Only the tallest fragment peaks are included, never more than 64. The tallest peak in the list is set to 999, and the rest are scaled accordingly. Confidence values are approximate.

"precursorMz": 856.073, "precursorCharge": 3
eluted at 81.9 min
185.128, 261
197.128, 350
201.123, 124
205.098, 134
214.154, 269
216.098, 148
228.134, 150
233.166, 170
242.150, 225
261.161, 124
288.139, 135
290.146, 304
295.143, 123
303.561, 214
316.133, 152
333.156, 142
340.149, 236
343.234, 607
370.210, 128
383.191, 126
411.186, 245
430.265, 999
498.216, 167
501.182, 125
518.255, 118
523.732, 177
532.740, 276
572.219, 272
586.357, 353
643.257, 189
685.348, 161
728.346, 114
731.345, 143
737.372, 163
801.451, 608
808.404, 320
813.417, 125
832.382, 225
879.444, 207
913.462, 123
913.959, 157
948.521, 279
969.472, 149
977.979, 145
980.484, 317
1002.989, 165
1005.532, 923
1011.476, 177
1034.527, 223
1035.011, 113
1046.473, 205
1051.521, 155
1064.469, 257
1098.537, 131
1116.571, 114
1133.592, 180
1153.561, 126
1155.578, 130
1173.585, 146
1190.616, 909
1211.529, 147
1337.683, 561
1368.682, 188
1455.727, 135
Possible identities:
1) QIDASSFTMTFFGQGFSQGVSPVK - 0.90
Modifications: none
Molecular formula: C116H172N28O36S
Bonds covered: 10 of 23
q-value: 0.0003
Organism: Bos taurus
Marked peaks: y3 (343.234) | y4 (430.265) | y6 (586.357) | y8 (801.451) | y9 (948.521) | y10 (1005.532) | y11 (1133.592) | y12 (1190.616) | y13 (1337.683) | b2 (242.150) | y11-NH3 (1116.571) | y12-NH3 (1173.585) | b3-NH3 (340.149) | b4-NH3 (411.186) | b5-NH3 (498.216) | b8-H2O (832.382) | b10-H2O (1064.469) | b11-H2O (1211.529) | a2 (214.154) | internal-PV (197.128) | internal-FG (205.098) | internal-SQ (216.098) | internal-FF (295.143) | internal-FGQ (333.156)

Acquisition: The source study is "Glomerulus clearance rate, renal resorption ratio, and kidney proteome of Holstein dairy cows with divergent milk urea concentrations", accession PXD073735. Species sampled: Bos taurus. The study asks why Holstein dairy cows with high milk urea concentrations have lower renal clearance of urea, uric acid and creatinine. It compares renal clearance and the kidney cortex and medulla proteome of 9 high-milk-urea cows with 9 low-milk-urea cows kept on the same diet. Sample conditions: strain: German Holstein; material: kidney cortex and medulla; medium: total mixed ration, 15% crude protein. For digestion, trypsin was used. Spectrometer: Q Exactive HF.